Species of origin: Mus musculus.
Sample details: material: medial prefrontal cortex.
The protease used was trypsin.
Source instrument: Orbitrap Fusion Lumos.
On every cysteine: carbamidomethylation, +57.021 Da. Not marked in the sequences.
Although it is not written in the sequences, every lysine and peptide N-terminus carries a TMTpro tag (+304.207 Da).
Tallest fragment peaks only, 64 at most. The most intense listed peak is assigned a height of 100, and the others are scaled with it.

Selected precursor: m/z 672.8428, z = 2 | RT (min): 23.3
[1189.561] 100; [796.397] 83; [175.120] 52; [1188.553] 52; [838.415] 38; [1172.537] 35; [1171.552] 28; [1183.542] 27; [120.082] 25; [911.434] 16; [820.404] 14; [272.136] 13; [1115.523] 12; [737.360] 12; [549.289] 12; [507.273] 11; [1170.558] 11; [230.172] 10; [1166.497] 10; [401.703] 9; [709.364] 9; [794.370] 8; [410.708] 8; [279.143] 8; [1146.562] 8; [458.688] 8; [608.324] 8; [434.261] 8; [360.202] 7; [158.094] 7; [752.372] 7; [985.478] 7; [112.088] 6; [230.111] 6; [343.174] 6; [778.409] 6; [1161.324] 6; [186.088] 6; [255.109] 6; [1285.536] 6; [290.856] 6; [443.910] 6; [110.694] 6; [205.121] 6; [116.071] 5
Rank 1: EDSTTFANR
Posterior probability: 99%
Runners-up: none
Molecular formula: C50[13C]7H90N14[15N]2O21; Precursor error: +5.1 ppm; Matched intensity: 47%; Bond coverage: 7 of 8; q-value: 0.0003; Precursor neutral mass: 1343.671 Da
Fragment annotation:
mz,ion
175.120,y1 +R
360.202,y3 +AN
507.273,y4 +F
608.324,y5 +T
709.364,y6 +T
796.397,y7 +S
911.434,y8 +D
434.261,b1 +E
549.289,b2 +D
737.360,b4 +ST
838.415,b5 +T
985.478,b6 +F
1170.558,b8 +AN
158.094,y1-NH3
272.136,y2-NH3
343.174,y3-NH3
820.404,b5-H2O
186.088,internal AN
112.088,immonium R-NH3
120.082,immonium F